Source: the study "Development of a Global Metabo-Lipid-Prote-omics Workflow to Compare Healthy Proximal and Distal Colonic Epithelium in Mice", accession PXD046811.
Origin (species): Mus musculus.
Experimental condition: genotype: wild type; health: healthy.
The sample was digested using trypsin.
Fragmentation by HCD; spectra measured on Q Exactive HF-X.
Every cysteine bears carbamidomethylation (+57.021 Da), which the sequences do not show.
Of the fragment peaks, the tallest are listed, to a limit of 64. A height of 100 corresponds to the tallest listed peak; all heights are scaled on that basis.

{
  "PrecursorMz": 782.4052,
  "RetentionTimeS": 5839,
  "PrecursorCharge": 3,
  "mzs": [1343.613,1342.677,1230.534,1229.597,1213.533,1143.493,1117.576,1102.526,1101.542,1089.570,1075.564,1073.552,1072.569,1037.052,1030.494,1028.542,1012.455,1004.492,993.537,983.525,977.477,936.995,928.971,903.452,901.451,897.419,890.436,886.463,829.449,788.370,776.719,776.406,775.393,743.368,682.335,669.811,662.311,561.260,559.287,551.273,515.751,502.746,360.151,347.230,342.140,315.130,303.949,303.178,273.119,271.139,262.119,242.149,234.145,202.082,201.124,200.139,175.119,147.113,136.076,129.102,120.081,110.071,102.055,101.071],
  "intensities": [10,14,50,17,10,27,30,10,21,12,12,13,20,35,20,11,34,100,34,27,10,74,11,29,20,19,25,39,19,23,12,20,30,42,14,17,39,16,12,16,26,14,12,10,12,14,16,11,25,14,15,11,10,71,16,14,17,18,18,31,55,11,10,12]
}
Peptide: SNASLTNNQNLIQSLREDLSK
Estimated probability: 99%
Theoretical neutral mass: 2344.1983 Da
Precursor mass error: -1.9 ppm
Explained intensity: 33%
Backbone bonds with an ion: 10 of 20
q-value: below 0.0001
Protein: Nucleoprotein TPR (Tpr, F6ZDS4)
Location: 1459-1479
Organism: Mus musculus
Precursor neutral mass: 2344.194 Da
Peaks accounted for:
y16(2+)	936.995
b2	202.082
y15(2+)	886.463
y18(2+)	1037.052
y17(2+)	993.537
y1-H2O	129.102
b3	273.119
y19(2+)	1072.569
parent-H2O(3+)	776.406
y14(2+)	829.449
y1	147.113
imm. Q	101.071
b4-H2O	342.140
b4	360.151
y9	1075.564
y18-NH3(2+)	1028.542
y2	234.145
y3	347.230
imm. E	102.055
Probably co-isolated: SVREDGVFNISMDNTCSLFR, charge 3, m/z 783.03; its peaks: y1 175.119, y5 682.335, b7 743.368, b8 890.436, y7 897.419, y8 1012.455, y9 1143.493, y11 1343.613